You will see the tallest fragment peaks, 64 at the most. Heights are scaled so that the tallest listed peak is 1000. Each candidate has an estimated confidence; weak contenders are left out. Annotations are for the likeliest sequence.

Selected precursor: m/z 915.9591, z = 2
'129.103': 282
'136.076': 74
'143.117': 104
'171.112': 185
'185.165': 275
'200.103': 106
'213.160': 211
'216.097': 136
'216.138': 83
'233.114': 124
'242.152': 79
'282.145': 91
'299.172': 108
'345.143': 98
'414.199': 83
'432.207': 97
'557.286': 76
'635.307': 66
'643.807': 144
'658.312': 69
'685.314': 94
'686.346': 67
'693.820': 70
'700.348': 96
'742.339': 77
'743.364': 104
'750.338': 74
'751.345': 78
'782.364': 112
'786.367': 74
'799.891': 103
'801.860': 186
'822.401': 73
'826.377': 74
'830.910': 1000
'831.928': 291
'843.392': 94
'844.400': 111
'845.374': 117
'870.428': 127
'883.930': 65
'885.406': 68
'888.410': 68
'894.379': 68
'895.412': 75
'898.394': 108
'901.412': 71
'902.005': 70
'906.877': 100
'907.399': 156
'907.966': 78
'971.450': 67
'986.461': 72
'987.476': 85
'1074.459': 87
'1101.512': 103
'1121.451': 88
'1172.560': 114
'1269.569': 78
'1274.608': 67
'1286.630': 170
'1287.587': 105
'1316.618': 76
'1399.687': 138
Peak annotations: {"y2": 233.114, "y4": 432.207, "y12": 1274.608, "b2": 213.160, "b5": 557.286, "b8": 844.400, "b10": 1101.512, "b11": 1172.560, "b12": 1286.630, "b12++": 643.807, "b13": 1399.687, "b13++": 700.348, "b15++": 799.891, "y4-H2O": 414.199, "y13-NH3++": 693.820, "b8-H2O": 826.377, "b12-NH3": 1269.569, "b12-NH3++": 635.307, "a2": 185.165}
Assignment: LVSQETGEKEANIQAVD
Certainty: fairly confident
Theoretical neutral mass: 1829.9007 Da; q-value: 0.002; From protein: STE20-like serine/threonine-protein kinase (SLK, Q9H2G2); Protein positions: 501-517; Taxon: Homo sapiens; Measured neutral mass: 1829.904 Da; Order not shown by the fragments: L1-V2, S3-E5, T6-E8, K9-E10, Q14-A15, V16-D17

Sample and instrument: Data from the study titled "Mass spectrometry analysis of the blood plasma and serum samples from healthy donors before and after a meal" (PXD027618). The sample under study is from Homo sapiens. These peptides were analyzed without prior protease digestion. Instrument used: Q Exactive HF.